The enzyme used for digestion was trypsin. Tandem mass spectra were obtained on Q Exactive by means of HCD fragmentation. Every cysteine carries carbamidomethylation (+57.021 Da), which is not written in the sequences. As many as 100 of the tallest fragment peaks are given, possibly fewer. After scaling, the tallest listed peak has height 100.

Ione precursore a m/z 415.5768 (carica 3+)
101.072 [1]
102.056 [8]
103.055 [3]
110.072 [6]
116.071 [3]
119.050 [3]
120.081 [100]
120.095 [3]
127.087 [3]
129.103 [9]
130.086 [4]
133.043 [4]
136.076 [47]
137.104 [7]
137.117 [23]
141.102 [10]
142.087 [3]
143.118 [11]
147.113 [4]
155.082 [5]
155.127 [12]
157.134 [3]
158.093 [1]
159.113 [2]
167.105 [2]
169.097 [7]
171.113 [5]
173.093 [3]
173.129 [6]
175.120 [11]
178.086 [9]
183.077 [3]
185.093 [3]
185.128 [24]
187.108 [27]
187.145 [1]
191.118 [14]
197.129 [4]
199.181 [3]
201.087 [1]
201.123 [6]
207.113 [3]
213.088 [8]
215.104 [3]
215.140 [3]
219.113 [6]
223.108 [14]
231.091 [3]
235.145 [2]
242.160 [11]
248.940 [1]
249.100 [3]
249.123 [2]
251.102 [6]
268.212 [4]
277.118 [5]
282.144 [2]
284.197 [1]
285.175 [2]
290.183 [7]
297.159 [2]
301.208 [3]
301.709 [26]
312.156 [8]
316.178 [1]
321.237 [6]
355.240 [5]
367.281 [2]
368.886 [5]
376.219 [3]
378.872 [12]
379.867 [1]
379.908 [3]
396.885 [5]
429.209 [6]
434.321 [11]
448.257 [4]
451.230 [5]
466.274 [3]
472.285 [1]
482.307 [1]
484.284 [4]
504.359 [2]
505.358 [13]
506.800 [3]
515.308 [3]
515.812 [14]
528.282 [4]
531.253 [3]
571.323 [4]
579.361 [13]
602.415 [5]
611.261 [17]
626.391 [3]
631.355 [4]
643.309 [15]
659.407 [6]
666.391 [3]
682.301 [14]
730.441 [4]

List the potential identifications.
DVFR(+10)DPALK(+8)R(+10)
Conf.: 99%

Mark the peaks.
F immonium: 120.08
y(1): 185.13
a(2): 187.11
b(2): 215.10
y(5)^2: 301.71
y(2): 321.24
y(3): 434.32
y(4): 505.36
y(8)^2: 515.81
b(4): 528.28
y(5): 602.42
b(5): 643.31